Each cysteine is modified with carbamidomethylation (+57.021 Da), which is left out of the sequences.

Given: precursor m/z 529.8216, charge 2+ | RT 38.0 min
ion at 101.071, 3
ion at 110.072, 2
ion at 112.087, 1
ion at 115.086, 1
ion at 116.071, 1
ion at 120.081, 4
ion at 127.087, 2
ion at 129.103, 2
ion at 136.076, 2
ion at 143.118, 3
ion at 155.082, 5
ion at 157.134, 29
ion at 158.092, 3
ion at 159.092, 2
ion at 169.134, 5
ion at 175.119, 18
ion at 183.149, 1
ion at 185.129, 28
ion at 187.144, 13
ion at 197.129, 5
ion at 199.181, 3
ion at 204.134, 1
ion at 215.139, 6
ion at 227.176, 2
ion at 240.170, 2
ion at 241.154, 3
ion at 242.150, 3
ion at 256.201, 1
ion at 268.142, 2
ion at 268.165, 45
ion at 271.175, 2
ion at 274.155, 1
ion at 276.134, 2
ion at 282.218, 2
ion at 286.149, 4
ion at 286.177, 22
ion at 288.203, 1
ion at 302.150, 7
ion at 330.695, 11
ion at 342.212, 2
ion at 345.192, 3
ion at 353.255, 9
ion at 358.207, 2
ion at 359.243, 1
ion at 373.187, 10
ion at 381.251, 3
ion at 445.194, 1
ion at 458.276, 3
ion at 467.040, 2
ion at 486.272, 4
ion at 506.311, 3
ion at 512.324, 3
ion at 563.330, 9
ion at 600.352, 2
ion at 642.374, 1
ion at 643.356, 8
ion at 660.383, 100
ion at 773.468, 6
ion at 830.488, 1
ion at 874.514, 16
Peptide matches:
  ALTIPGFALR	0.99
Modified residues: none
Molecular formula: C50H83N13O12
Theoretical neutral mass: 1057.6284 Da
Precursor error: +0.2 ppm
Share of listed intensity explained: 83%
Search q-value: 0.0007
Neutral mass: 1057.629 Da
Fragment assignments:
175.119	y1
288.203	y2
359.243	y3
506.311	y4
563.330	y5
660.383	y6
330.695	y6 2+
773.468	y7
874.514	y8
185.129	b2
286.177	b3
158.092	y1-NH3
271.175	y2-NH3
342.212	y3-NH3
643.356	y6-NH3
268.165	b3-H2O
381.251	b4-H2O
157.134	a2
127.087	internal-PG-CO
155.082	internal-PG
187.144	internal-LT-CO
197.129	internal-LT-H2O
215.139	internal-LT
276.134	internal-GFA
302.150	internal-PGF
373.187	internal-PGFA
486.272	internal-PGFAL
112.087	imm. R-NH3
120.081	imm. F

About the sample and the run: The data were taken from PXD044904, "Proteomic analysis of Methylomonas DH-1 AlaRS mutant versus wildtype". The sample was obtained from Methylomonas sp. Cell lysate proteins (100 µg) in TEAB reduced with DTT, alkylated with IAA, trypsin-digested, desalted on Oasis HLB; nanoLC on PepMap C18 50 cm, 130 min gradient; Q Exactive Plus positive mode, data-dependent top 12. Conditions of this sample: strain: DH-1; material: cells; medium: nitrate mineral salts medium with 20% methane. Digested with trypsin. Which instrument and fragmentation? Q Exactive Plus and HCD.